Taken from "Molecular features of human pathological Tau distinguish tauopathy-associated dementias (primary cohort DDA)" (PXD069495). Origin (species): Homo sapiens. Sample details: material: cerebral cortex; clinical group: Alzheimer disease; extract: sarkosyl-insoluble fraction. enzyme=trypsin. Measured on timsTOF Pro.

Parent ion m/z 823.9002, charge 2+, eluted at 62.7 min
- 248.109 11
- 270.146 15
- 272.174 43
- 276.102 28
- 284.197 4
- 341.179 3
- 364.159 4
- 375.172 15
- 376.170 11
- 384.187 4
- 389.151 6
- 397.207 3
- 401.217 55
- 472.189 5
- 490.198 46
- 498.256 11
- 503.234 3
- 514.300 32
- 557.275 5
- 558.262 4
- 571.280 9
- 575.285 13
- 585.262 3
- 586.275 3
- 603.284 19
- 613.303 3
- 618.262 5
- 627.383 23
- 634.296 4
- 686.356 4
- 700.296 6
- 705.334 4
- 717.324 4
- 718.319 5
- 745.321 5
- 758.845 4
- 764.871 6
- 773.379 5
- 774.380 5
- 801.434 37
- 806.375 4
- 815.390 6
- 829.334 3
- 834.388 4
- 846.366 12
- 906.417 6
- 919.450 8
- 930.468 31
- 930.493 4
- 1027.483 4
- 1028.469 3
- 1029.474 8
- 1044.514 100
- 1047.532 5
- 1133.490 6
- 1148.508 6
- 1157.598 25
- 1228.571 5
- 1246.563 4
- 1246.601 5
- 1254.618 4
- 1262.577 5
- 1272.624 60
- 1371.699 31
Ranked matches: {"TC(+71.04)VDINEC(+71.04)LLEPR": "99%"}
Formula: C68H115N19O24S2
Theoretical neutral mass: 1645.7804 Da
Intensity explained: 80%
Bonds covered: 11 of 12
From protein: Fibrillin-1 (FBN1, P35555)
Location: 1970-1982
Species: Homo sapiens
Observed mass: 1645.786 Da
Residues the ladder does not order: P12-R13
Identified fragments: 248.11 is a2, 272.17 is y2, 276.10 is b2, 375.17 is b3, 384.19 is y3-NH3, 389.15 is int(C(+71.04)VD), 401.22 is y3, 472.19 is b4-H2O, 490.20 is b4, 514.30 is y4, 575.29 is a5, 585.26 is b5-H2O, 603.28 is b5, 627.38 is y5, 686.36 is y11^2, 700.30 is b6-NH3, 717.32 is b6, 764.87 is y12-NH3^2, 773.38 is y12^2, 801.43 is y6, 815.39 is parent-NH3^2, 829.33 is b7-NH3, 846.37 is b7, 930.47 is y7, 1027.48 is y8-NH3, 1044.51 is y8, 1133.49 is b9, 1157.60 is y9, 1228.57 is b10-H2O, 1246.56 is b10, 1254.62 is y10-H2O, 1272.62 is y10, 1371.70 is y11
Probable second peptide in the scan: LGLVLDQAEAEGVC(+71.04)R [z=2] - 284.20 is b3, 634.30 is y5, 705.33 is y6, 1148.51 is y10